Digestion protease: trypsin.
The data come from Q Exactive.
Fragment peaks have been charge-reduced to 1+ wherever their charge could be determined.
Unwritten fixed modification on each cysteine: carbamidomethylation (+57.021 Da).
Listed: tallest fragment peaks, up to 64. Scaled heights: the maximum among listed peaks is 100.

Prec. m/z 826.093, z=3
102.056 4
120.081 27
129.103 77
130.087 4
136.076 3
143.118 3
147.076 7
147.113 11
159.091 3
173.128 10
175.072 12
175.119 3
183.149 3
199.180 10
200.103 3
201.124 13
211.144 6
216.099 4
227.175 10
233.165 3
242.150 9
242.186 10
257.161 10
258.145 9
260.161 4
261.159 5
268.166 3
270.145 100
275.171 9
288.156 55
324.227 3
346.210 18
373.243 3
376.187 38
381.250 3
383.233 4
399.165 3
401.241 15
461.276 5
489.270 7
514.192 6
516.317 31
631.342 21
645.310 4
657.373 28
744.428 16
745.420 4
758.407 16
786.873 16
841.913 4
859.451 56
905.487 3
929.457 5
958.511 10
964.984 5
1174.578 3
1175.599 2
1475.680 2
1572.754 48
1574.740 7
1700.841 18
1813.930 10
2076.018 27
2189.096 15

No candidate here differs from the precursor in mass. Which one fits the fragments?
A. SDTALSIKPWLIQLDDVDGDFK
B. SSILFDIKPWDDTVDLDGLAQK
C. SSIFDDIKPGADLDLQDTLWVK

B = SSILFDIKPWDDTVDLDGLAQK. Number of matched b and y ions: 1 for A, 21 for B and 4 for C.

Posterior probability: 99%
Interpreted peaks: 147.11 is y1 | 275.17 is y2 | 346.21 is y3 | 516.32 is y5 | 631.34 is y6 | 744.43 is y7 | 859.45 is y8 | 958.51 is y9 | 1174.58 is y11 | 645.31 is y12^2 | 1475.68 is y13 | 1572.75 is y14 | 786.87 is y14^2 | 1700.84 is y15 | 1813.93 is y16 | 964.98 is y17^2 | 2076.02 is y18 | 2189.10 is y19 | 175.07 is b2 | 288.16 is b3 | 401.24 is b4 | 129.10 is y1-H2O | 130.09 is y1-NH3 | 257.16 is y2-H2O | 258.15 is y2-NH3 | 841.91 is y15-H2O^2 | 270.15 is b3-H2O | 383.23 is b4-H2O | 758.41 is b7-H2O | 147.08 is a2 | 260.16 is a3 | 373.24 is a4 | 173.13 is internal SI-CO | 199.18 is internal IL-CO | 200.10 is internal AQ | 201.12 is internal SI | 227.18 is internal IL | 233.17 is internal LF-CO | 242.15 is internal GLA | 242.19 is internal IK | 261.16 is internal LF | 376.19 is internal LFD | 399.17 is internal PWD | 461.28 is internal SILF | 489.27 is internal ILFD | 514.19 is internal PWDD | 120.08 is immonium F | 159.09 is immonium W